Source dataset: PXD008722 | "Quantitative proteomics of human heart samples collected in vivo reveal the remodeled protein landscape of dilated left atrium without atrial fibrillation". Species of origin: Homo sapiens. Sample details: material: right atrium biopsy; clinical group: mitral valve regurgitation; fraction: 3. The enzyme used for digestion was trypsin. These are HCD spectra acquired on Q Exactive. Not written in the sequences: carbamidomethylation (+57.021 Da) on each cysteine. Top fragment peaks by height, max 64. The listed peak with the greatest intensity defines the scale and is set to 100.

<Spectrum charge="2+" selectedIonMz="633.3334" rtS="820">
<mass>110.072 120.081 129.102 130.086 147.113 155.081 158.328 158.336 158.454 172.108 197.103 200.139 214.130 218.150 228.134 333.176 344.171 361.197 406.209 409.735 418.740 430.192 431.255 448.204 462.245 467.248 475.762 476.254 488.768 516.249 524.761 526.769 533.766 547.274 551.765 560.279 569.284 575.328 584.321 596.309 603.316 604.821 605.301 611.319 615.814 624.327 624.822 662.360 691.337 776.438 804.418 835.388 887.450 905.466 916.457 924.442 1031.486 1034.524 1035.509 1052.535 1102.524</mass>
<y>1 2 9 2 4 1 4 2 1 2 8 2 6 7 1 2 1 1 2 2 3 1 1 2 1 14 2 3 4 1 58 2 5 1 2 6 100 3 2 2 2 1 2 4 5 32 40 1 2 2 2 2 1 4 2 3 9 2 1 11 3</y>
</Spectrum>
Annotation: F immonium (120.081), y1-H2O (129.102), y1-NH3 (130.086), y1 (147.113), b2-NH3 (197.103), y2-H2O (200.139), b2 (214.130), y2 (218.150), y3 (333.176), b3-NH3 (344.171), b3 (361.197), b7^2+ (409.735), y4-H2O (430.192), y4 (448.204), b4 (462.245), b8^2+ (467.248), b9-NH3^2+ (516.249), b9^2+ (524.761), y9^2+ (526.769), b10-NH3^2+ (551.765), b10^2+ (560.279), b5 (575.328), y10-NH3^2+ (596.309), y10^2+ (604.821), p-H2O^2+ (624.327), p-NH3^2+ (624.822), b6 (662.360), y6 (691.337), y7 (804.418), y8-H2O (887.450), y8 (905.466), b8-NH3 (916.457), b9-NH3 (1031.486), y9-H2O (1034.524), y9-NH3 (1035.509), y9 (1052.535), b10-NH3 (1102.524)
Proposed peptide: GRFTISRDN(+0.98)AK (99%)
Mods: deamidation on N9 | Monoisotopic mass: 1264.6524 Da | Mass error: -0.1 ppm | Intensity explained: 62% | Backbone bonds with an ion: 10 of 10 | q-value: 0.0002